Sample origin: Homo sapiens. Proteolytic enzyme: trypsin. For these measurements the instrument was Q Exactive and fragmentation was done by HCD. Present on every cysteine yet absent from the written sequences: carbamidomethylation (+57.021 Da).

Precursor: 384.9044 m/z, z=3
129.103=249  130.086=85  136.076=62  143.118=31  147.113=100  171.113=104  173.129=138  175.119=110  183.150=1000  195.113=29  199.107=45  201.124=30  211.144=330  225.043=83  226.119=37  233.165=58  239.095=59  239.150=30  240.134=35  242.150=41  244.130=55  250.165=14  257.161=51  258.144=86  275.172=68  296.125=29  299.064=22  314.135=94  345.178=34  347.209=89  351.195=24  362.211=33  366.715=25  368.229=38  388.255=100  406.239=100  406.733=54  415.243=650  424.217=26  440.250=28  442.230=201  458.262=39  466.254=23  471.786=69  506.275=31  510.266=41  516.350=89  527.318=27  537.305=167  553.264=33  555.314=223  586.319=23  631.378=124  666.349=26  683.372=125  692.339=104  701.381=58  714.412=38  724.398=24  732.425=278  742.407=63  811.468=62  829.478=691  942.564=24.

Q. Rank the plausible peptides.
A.
1) LPLPTDKIQK (almost certain)

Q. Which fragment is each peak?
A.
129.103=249 [y1-H2O+]  130.086=85 [y1-NH3+]  136.076=62 [?]  143.118=31 [?]  147.113=100 [y1+]  171.113=104 [internal PT-CO]  173.129=138 [?]  175.119=110 [?]  183.150=1000 [a2+]  195.113=29 [?]  199.107=45 [internal PT]  201.124=30 [?]  211.144=330 [b2+]  225.043=83 [?]  226.119=37 [?]  233.165=58 [?]  239.095=59 [?]  239.150=30 [?]  240.134=35 [?]  242.150=41 [internal IQ]  244.130=55 [internal DK]  250.165=14 [y4-NH3++]  257.161=51 [y2-H2O+]  258.144=86 [y2-NH3+]  275.172=68 [y2+]  296.125=29 [internal PTD-H2O]  299.064=22 [?]  314.135=94 [internal PTD]  345.178=34 [internal TDK]  347.209=89 [y9+++]  351.195=24 [?]  362.211=33 [?]  366.715=25 [y6++]  368.229=38 [?]  388.255=100 [y3+]  406.239=100 [y7-H2O++]  406.733=54 [y7-NH3++]  415.243=650 [y7++]  424.217=26 [?]  440.250=28 [?]  442.230=201 [internal PTDK]  458.262=39 [internal TDKI]  466.254=23 [?]  471.786=69 [y8++]  506.275=31 [?]  510.266=41 [?]  516.350=89 [y4+]  527.318=27 [?]  537.305=167 [?]  553.264=33 [?]  555.314=223 [internal PTDKI]  586.319=23 [?]  631.378=124 [y5+]  666.349=26 [?]  683.372=125 [internal PTDKIQ]  692.339=104 [?]  701.381=58 [?]  714.412=38 [y6-H2O+]  724.398=24 [?]  732.425=278 [y6+]  742.407=63 [?]  811.468=62 [y7-H2O+]  829.478=691 [y7+]  942.564=24 [y8+].